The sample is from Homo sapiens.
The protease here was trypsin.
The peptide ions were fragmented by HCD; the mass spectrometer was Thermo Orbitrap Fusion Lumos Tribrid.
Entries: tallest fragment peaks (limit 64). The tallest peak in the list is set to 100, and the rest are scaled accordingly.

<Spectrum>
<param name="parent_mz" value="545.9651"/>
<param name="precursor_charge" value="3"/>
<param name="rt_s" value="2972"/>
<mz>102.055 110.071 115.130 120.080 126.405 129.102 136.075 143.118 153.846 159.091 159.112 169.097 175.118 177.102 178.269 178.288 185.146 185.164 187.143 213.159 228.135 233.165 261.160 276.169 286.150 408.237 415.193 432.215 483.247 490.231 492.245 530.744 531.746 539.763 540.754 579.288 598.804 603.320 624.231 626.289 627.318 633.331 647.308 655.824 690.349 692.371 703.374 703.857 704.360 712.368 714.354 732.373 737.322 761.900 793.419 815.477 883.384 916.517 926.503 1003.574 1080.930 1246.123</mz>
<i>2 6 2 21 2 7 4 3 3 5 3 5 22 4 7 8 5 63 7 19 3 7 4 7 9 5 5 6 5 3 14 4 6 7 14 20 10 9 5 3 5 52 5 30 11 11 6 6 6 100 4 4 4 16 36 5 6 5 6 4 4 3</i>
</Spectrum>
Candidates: no reliable match
Observed mass: 1634.873 Da